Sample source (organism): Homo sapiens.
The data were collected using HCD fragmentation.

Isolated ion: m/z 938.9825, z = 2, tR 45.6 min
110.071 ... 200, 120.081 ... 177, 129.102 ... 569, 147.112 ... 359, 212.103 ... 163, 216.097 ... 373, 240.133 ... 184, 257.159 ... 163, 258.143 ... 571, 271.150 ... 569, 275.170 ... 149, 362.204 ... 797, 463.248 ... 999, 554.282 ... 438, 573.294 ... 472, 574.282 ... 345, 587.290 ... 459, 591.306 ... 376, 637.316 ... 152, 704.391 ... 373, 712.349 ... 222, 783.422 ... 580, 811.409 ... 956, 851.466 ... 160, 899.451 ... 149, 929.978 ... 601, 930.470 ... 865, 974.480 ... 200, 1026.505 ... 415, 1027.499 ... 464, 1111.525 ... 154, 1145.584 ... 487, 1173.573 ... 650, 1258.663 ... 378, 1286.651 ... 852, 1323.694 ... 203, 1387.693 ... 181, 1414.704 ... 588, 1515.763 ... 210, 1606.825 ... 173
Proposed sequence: RNPWTGVSQFLQTSQK [99%]
Precursor mass error: -4.6 ppm
Intensity explained: 91%
Backbone bonds with an ion: 11 of 15
Source protein: Ethanolamine-phosphate cytidylyltransferase (PCYT2, Q99447)
Location: 184-199
Labelled peaks: 147.112 is y1, 275.170 is y2, 362.204 is y3, 463.248 is y4, 591.306 is y5, 704.391 is y6, 851.466 is y7, 1323.694 is y12, 1606.825 is y14, 271.150 is b2, 554.282 is b4, 712.349 is b6, 811.409 is b7, 1026.505 is b9, 1173.573 is b10, 587.290 is b10++, 1286.651 is b11, 1414.704 is b12, 1515.763 is b13, 129.102 is y1-H2O, 257.159 is y2-H2O, 258.143 is y2-NH3, 573.294 is y5-H2O, 574.282 is y5-NH3, 637.316 is b5-H2O, 783.422 is a7, 1145.584 is a10, 1258.663 is a11, 929.978 is precursor-H2O++, 930.470 is precursor-NH3++, 212.103 is internal-NP, 216.097 is internal-SQ, 120.081 is immonium F